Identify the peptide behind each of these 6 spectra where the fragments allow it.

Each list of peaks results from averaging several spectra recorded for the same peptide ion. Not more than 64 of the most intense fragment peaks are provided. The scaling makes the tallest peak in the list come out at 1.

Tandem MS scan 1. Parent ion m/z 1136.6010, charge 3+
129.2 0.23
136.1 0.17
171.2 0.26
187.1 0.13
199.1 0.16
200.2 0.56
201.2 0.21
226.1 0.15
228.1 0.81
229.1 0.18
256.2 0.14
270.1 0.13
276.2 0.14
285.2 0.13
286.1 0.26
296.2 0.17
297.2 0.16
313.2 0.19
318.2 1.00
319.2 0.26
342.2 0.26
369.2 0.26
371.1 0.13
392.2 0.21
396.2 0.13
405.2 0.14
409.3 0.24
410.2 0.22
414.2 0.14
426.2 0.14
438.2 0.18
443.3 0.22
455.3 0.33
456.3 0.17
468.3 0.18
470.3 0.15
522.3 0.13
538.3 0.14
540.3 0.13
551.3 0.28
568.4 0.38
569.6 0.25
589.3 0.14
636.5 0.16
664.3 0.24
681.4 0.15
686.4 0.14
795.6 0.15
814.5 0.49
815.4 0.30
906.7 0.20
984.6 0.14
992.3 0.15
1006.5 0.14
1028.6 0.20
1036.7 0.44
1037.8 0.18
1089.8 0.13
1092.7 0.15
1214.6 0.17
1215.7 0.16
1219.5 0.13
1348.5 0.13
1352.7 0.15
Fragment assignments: [(276.2, "y2 +EK"), (405.2, "y3 +E"), (589.3, "y5 +AL"), (814.5, "y7 +PQ"), (1028.6, "y9 +DV"), (1214.6, "y10 +W"), (906.7, "y15(2+)"), (1036.7, "y17(2+) +PY"), (228.1, "b2 +NL"), (455.3, "b4 +IN"), (568.4, "b5 +L"), (681.4, "b6 +L"), (129.2, "y1-H2O"), (438.2, "b4-NH3"), (551.3, "b5-NH3"), (200.2, "a2"), (313.2, "a3"), (540.3, "a5"), (136.1, "Y immonium"), (815.4, "y7 isotope"), (1215.7, "y10 isotope")]
Peptide call: NLINLLLENGIEPYVTIFHWDVPQALEEK
Match confidence: fairly confident
From protein: 4-hydroxy-7-methoxy-3-oxo-3,4-dihydro-2H-1,4-benzoxazin-2-yl glucoside beta-D-glucosidase 1, chloroplastic (GLU1, P49235); Protein positions: 178-206

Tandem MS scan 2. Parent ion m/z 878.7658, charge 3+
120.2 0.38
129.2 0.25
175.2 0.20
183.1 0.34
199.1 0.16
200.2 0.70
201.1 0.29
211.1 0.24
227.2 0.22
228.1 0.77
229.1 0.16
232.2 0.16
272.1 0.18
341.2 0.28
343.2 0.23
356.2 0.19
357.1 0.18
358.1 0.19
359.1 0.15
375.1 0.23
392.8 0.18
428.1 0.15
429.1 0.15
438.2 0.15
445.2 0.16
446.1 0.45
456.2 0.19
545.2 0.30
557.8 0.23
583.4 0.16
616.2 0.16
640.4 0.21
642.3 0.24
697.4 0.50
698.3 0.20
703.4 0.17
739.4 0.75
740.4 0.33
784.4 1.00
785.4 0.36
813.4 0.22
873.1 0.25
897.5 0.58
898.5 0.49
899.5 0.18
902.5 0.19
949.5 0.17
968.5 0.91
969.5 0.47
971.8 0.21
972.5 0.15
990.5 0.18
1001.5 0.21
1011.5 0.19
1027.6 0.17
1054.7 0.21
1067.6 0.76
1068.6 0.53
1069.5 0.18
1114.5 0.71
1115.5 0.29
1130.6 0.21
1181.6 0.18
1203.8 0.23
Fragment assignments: [(175.2, "y1 +R"), (232.2, "y2 +G"), (446.1, "y4 +TL"), (583.4, "y5 +H"), (640.4, "y6 +G"), (697.4, "y7 +G"), (784.4, "y8 +S"), (392.8, "y8(2+)"), (897.5, "y9 +L"), (968.5, "y10 +A"), (1067.6, "y11 +V"), (813.4, "y16(2+)"), (1130.6, "y22(2+)"), (228.1, "b2 +QV"), (375.1, "b3 +F"), (703.4, "y14-H2O(2+)"), (1027.6, "y20-H2O(2+)"), (211.1, "b2-NH3"), (445.2, "b4-NH3"), (545.2, "b5-H2O"), (200.2, "a2"), (873.1, "precursor-H2O(3+)"), (120.2, "F immonium"), (698.3, "y7 isotope"), (785.4, "y8 isotope"), (1068.6, "y11 isotope")]
Peptide call: QVFSTQ[+0.9840]M[+15.9949]GLSDQDIVALSGGHTLGR
Match confidence: leaning
Next best: QVFSTQM[+15.9949]GLSDQ[+0.9840]DIVALSGGHTLGR [doubtful]
Too few site-determining ions to place the modification firmly.

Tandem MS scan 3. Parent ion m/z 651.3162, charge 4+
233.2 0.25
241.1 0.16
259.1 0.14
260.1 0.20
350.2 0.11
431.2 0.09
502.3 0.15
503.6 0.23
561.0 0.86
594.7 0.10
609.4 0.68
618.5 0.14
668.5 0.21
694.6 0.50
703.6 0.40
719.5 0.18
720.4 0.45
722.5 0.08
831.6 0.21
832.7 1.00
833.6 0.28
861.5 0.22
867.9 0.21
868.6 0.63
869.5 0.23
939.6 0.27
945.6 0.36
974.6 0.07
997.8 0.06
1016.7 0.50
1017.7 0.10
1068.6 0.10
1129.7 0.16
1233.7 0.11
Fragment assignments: [(609.4, "y5"), (868.6, "y7 +MQ"), (939.6, "y8 +A"), (1068.6, "y9 +E"), (561.0, "b9(2+)"), (1233.7, "b10 +L"), (703.6, "b12(2+) +TA"), (832.7, "b14(2+) +EE"), (867.9, "b15(2+) +A"), (997.8, "b17(2+) +MQ"), (719.5, "y6-H2O"), (720.4, "y6-NH3"), (694.6, "b12-H2O(2+)"), (233.2, "a2"), (869.5, "y7 isotope")]
Peptide call: M[+15.9949]IVHPHFQNLTAEEAMQFLSDK
Match confidence: fairly confident

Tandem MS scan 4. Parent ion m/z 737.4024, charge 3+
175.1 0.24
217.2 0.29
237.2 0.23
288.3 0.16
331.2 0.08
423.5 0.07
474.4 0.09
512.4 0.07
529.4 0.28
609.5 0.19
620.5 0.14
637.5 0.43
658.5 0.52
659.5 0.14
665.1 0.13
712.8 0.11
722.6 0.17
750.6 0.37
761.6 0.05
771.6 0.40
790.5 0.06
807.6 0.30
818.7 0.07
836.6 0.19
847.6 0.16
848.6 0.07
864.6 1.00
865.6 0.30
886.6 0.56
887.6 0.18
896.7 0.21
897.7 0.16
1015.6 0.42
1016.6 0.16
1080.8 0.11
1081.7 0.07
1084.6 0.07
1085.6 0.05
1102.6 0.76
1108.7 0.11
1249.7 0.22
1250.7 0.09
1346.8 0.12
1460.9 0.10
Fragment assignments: [(175.1, "y1 +R"), (288.3, "y2 +I"), (529.4, "y4 +QI"), (658.5, "y5 +E"), (771.6, "y6 +I"), (886.6, "y7 +D"), (1015.6, "y8 +E"), (1102.6, "y9 +S"), (1249.7, "y10 +F"), (1346.8, "y11 +P"), (1460.9, "y13 +GG"), (637.5, "b6"), (750.6, "b7 +I"), (807.6, "b8 +G"), (864.6, "b9 +G"), (1108.7, "b11 +PF"), (512.4, "y4-NH3"), (1084.6, "y9-H2O"), (665.1, "y11-H2O(2+)"), (620.5, "b6-NH3"), (790.5, "b8-NH3"), (847.6, "b9-NH3"), (896.7, "b17-H2O(2+)"), (609.5, "a6"), (836.6, "a9"), (1080.8, "a11"), (722.6, "a7 or y13-NH3(2+)"), (659.5, "y5 isotope"), (848.6, "b9-NH3 isotope"), (865.6, "b9 isotope"), (887.6, "y7 isotope"), (1016.6, "y8 isotope"), (1250.7, "y10 isotope")]
Peptide call: QGRPVVIGGPFSEDIEQIIR
Match confidence: confident

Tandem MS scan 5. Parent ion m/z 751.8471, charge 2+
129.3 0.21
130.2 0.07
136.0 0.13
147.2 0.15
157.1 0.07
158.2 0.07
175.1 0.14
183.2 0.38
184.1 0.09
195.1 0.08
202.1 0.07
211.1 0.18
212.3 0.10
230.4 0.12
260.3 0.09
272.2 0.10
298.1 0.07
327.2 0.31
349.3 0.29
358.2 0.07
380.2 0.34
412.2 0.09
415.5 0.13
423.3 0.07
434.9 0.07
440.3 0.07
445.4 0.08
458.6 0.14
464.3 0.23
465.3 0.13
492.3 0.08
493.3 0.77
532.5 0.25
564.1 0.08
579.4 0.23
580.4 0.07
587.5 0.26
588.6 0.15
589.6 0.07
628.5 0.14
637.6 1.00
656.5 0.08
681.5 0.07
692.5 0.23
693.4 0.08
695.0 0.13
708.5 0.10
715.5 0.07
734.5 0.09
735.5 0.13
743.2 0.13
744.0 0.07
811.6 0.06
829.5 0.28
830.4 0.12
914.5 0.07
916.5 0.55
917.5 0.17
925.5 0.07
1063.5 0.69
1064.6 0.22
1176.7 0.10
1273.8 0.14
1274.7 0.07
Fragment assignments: [(175.1, "y1 +R"), (349.3, "y3 +SS"), (464.3, "y4 +D"), (579.4, "y5 +D"), (692.5, "y6 +I"), (829.5, "y7 +H"), (415.5, "y7(2+)"), (916.5, "y8 +S"), (1063.5, "y9 +F"), (532.5, "y9(2+)"), (1176.7, "y10 +I"), (1273.8, "y11 +P"), (637.6, "y11(2+)"), (695.0, "y12(2+) +D"), (327.2, "b3 +NDP"), (440.3, "b4 +I"), (811.6, "b7 +FSH"), (157.1, "y1-H2O"), (628.5, "y11-H2O(2+)"), (423.3, "b4-NH3"), (656.5, "b6-H2O"), (202.1, "a2"), (743.2, "precursor-H2O(2+)"), (580.4, "y5 isotope"), (693.4, "y6 isotope"), (830.4, "y7 isotope"), (917.5, "y8 isotope"), (1064.6, "y9 isotope"), (1274.7, "y11 isotope")]
Peptide call: NDPIFSHIDDSSR
Match confidence: confident

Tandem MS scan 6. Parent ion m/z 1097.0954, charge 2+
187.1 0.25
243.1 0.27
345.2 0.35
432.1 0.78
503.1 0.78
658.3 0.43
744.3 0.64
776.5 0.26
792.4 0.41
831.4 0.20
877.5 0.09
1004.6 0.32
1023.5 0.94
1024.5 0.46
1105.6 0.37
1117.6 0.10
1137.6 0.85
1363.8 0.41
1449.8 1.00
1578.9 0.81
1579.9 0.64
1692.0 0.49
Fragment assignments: [(345.2, "y3 +VVK"), (658.3, "y6 +AIE"), (1023.5, "y9 +DLH"), (1449.8, "y13"), (1578.9, "y14 +E"), (1692.0, "y15 +L"), (744.3, "b7"), (831.4, "b8 +S"), (1024.5, "y9 isotope"), (1579.9, "y14 isotope")]
Peptide call: [+42.0106]-MDAAALESLILDLHAIEVVK
Match confidence: fairly confident

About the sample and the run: Source organism: Zea mays. The data were collected using HCD fragmentation. The fragment scans are low resolution (about ±0.5 m/z).